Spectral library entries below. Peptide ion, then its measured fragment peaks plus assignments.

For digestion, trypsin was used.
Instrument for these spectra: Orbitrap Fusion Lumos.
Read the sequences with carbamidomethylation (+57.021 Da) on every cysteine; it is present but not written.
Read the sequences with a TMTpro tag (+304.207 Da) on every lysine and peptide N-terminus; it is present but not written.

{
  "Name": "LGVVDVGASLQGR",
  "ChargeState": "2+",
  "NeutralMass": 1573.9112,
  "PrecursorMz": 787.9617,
  "productMz": [175.119,226.822,230.170,232.140,232.176,233.180,305.214,325.161,326.145,343.173,360.198,375.234,390.303,404.283,418.298,444.279,451.320,472.790,473.283,475.319,508.306,533.321,546.392,547.281,560.312,574.387,631.348,632.393,660.366,671.342,673.455,688.372,759.439,761.436,769.427,770.409,778.954,862.483,885.439,887.550,902.466,931.482,944.571,1001.535,1015.610,1084.632,1100.600,1102.640,1139.615,1146.571,1157.624,1197.712,1270.708,1324.708,1325.722,1342.744,1343.751,1395.766,1396.760,1413.780,1414.779,1418.792,1442.771,1443.781],
  "y": [4.6,8.2,1.2,1.9,2.8,3.7,7.5,1.4,1.2,2.3,2.5,1.2,8.1,1.9,19.6,3.3,2.9,4.9,2.2,9.3,1.2,2.3,5.5,1.3,2.6,11.6,1.9,1.3,2.3,1.3,7.4,7.7,2.0,2.8,1.8,2.5,5.4,1.9,2.2,4.9,10.4,1.8,3.0,10.7,4.2,2.7,4.2,4.3,1.2,1.5,28.3,1.7,6.3,1.3,1.5,5.6,6.0,2.0,9.4,44.3,100.0,16.1,2.6,5.2],
  "label": ["y1+","","","y2+","","","whole tag","","","y3-NH3+","y3+","","a1+","","b1+","","","","y4+","b2+","","","a3+","","y5+","b3+","y6+","","","y7-NH3+","b4+","y7+","","","y8-H2O+","y8-NH3+","precursor-H2O++","","y9-NH3+","b6+","y9+","","b7+","y10+","b8+","b9-H2O+","y11+","b9+","y12-H2O+","","y12+","b10-H2O+","","","","","","","","","","","",""]
}
Certainty: high, 99%

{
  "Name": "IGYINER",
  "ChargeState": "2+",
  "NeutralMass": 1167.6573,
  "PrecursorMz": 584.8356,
  "productMz": [175.119,212.102,223.107,226.816,226.832,232.176,233.180,254.613,255.419,269.125,287.134,305.214,334.177,374.238,377.024,384.154,385.150,388.288,390.303,391.261,393.689,401.177,418.202,418.297,419.224,419.257,434.255,451.320,475.321,522.357,563.340,580.362,610.387,619.371,630.353,638.383,646.410,647.376,690.408,723.479,734.343,743.430,745.459,751.371,751.465,831.450,865.509,936.487,939.505,990.501,991.503,994.546,1007.522,1007.625,1008.523,1012.536,1036.522,1037.526],
  "y": [15.0,3.7,2.7,16.8,5.2,3.0,5.9,1.9,2.1,1.9,3.8,9.5,2.2,2.3,1.8,1.9,3.8,2.9,3.8,2.3,2.1,7.0,2.4,7.2,3.2,30.3,3.3,18.9,5.2,3.4,1.8,6.9,3.2,3.3,7.9,17.6,3.1,2.3,6.4,1.9,2.1,2.1,2.7,10.4,7.1,1.9,3.4,4.2,2.8,9.0,12.7,3.3,44.2,4.9,100.0,22.5,4.5,7.3],
  "label": ["y1+","","","","","","","","","","y2-NH3+","whole tag","","","","","","","a1+","","","y3-NH3+","y3+","b1+","","","","","b2+","","","","a3+","","","b3+","","","","","y6-NH3+","","","y6+","b4+","","b5+","","","","","b6+","","","","","",""]
}
Certainty: high, 99%